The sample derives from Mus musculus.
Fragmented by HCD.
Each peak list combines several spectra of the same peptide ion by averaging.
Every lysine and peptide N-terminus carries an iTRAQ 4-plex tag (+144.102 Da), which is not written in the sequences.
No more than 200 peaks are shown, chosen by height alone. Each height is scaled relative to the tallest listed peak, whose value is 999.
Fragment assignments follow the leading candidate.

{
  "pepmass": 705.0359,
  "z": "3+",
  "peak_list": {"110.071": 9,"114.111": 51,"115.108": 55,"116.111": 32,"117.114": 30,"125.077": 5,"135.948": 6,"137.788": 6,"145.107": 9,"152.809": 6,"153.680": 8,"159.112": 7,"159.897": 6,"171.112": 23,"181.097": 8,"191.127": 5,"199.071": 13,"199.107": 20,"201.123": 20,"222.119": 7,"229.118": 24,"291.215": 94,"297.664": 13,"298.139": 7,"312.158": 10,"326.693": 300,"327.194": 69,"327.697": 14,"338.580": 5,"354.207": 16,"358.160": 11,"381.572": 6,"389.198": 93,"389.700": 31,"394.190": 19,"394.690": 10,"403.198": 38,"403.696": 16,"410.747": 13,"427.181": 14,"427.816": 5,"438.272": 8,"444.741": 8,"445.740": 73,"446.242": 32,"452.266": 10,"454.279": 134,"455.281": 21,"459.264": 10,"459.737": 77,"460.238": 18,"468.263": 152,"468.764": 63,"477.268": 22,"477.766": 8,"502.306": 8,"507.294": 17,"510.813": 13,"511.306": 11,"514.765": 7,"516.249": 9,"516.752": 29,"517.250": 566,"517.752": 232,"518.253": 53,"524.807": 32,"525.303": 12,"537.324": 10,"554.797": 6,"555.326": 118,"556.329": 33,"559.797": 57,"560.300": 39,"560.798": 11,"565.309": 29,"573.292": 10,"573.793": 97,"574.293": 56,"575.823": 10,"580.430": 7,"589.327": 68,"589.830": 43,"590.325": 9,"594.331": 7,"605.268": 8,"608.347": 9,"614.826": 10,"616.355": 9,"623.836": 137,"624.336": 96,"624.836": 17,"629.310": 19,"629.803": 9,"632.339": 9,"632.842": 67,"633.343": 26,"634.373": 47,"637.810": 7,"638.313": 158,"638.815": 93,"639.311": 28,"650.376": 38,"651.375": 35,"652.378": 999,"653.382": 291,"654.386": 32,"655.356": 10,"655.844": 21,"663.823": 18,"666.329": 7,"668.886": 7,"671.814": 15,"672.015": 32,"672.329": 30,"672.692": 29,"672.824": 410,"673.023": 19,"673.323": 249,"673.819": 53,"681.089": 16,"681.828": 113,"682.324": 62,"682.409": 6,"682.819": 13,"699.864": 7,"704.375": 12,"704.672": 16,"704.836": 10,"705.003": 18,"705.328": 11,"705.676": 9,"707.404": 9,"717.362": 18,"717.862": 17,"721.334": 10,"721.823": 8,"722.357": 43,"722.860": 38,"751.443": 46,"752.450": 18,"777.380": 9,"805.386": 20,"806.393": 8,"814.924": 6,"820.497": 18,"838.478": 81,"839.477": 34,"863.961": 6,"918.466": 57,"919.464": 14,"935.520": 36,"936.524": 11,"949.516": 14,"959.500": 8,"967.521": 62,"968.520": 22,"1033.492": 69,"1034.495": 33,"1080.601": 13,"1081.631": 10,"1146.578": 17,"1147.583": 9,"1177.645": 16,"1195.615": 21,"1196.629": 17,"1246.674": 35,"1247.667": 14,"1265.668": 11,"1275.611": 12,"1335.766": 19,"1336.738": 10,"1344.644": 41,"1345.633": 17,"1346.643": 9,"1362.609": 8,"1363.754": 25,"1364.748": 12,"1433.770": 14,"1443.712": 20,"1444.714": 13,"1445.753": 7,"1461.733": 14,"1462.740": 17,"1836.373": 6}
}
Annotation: 291.215 y1+ +K; 454.279 y2+ +Y; 555.326 y3+ +T; 652.378 y4+ +P; 326.693 y4++; 751.443 y5+ +V; 838.478 y6+ +S; 967.521 y7+ +E; 1080.601 y8+ +I; 438.272 b2+ +RH; 605.268 b3+ +S(ph); 805.386 b5+ +SL; 403.198 b5++; 918.466 b6+ +I; 459.737 b6++; 1033.492 b7+ +D; 517.250 b7++; 1146.578 b8+ +I; 573.793 b8++; 1275.611 b9+ +E; 638.313 b9++; 681.828 b10++ +S; 1461.733 b11+ +V; 634.373 y4-H2O+; 949.516 y7-H2O+; 507.294 b3-H3PO4+; 297.664 b4-H3PO4++; 707.404 b5-H3PO4+; 354.207 b5-H3PO4++; 394.190 b5-H2O++; 820.497 b6-H3PO4+; 410.747 b6-H3PO4++; 935.520 b7-H3PO4+; 468.263 b7-H3PO4++; 524.807 b8-H3PO4++; 1177.645 b9-H3PO4+; 589.327 b9-H3PO4++; 629.310 b9-H2O++; 629.803 b9-NH3++; 1344.644 b10-H2O+; 632.842 b10-H3PO4++; 672.824 b10-H2O++; 1363.754 b11-H3PO4+; 1443.712 b11-H2O+; 722.357 b11-H2O++; 777.380 a5+; 171.112 internal PT-CO; 181.097 internal PT-H2O; 199.107 internal PT; 201.123 internal SL; 229.118 internal ID; 358.160 internal DIE; 455.281 internal LIDI; 110.071 imm H; 145.107 cleaved tag; 114.111 reporter; 115.108 reporter; 116.111 reporter; 117.114 reporter; 327.194 y4++ isotope; 327.697 y4++ 2nd isotope; 394.690 b5-H2O++ isotope; 403.696 b5++ isotope; 460.238 b6++ isotope; 468.764 b7-H3PO4++ isotope; 517.752 b7++ isotope; 518.253 b7++ 2nd isotope; 525.303 b8-H3PO4++ isotope; 556.329 y3+ isotope; 574.293 b8++ isotope; 589.830 b9-H3PO4++ isotope; 590.325 b9-H3PO4++ 2nd isotope; 633.343 b10-H3PO4++ isotope; 638.815 b9++ isotope; 639.311 b9++ 2nd isotope; 653.382 y4+ isotope; 654.386 y4+ 2nd isotope; 673.323 b10-H2O++ isotope; 673.819 b10-H2O++ 2nd isotope; 682.324 b10++ isotope; 682.819 b10++ 2nd isotope; 722.860 b11-H2O++ isotope; 752.450 y5+ isotope; 806.393 b5+ isotope; 839.477 y6+ isotope; 919.464 b6+ isotope; 936.524 b7-H3PO4+ isotope; 968.520 y7+ isotope; 1034.495 b7+ isotope; 1147.583 b8+ isotope; 1345.633 b10-H2O+ isotope; 1346.643 b10-H2O+ 2nd isotope; 1364.748 b11-H3PO4+ isotope; 1444.714 b11-H2O+ isotope; 1462.740 b11+ isotope
Proposed peptides:
1. RHS(ph)SLIDIESVPTYK: 60%
2. RHSS(ph)LIDIESVPTYK: 40%